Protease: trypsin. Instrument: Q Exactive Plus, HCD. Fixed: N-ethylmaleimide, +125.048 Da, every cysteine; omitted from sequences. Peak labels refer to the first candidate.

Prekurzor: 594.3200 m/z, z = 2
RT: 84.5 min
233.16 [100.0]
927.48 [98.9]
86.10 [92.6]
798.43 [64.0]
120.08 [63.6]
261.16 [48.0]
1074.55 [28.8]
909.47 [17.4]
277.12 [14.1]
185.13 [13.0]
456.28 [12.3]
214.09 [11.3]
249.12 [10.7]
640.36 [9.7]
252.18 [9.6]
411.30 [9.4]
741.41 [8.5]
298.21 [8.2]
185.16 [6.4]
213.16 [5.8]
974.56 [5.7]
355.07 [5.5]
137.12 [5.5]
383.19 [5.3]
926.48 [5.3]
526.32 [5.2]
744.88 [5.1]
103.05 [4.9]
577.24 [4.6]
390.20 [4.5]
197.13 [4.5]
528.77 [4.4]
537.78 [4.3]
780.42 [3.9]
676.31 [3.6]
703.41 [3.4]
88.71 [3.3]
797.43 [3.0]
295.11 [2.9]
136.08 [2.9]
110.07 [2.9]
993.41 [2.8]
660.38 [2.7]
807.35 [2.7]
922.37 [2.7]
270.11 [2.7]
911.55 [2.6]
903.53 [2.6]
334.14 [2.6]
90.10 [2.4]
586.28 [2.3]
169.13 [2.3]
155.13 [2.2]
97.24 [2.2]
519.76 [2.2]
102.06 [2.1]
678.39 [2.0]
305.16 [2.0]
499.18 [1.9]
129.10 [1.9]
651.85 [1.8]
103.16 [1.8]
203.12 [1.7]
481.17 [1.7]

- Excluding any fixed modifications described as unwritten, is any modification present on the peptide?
  The answer is yes: a heavy SILAC label on R10.

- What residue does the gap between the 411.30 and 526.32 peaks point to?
  Between the peaks lies a gap of 115.02, matching aspartate (D), for which the residue mass is 115.03.

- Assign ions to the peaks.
  86.10 imm L/I, 102.06 imm E, 120.08 imm F, 185.13 y1, 233.16 a2, 249.12 internal FE-CO, 261.16 b2, 277.12 internal FE, 298.21 y2, 334.14 internal FEG, 390.20 b3, 411.30 y3, 526.32 y4, 528.77 y9-H2O(2+), 537.78 y9(2+), 640.36 y5, 741.41 y6, 780.42 y7-H2O, 798.43 y7, 909.47 y8-H2O, 927.48 y8, 1074.55 y9

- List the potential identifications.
  IFEGTNDILR(+10.01) (confidence 99%)

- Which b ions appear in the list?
  b2 and b3.

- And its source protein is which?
  Very long-chain specific acyl-CoA dehydrogenase, mitochondrial (CG7461-RB, C9QPI7), residues 450 to 459 (other genes whose proteins hold it: 1).

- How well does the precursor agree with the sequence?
  The calculated value is m/z 594.3184, and the resulting error is +2.8 ppm.

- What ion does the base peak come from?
  You are looking at a2 at m/z 233.16, which corresponds to the first 2 residues (IF), charge 1+, minus CO.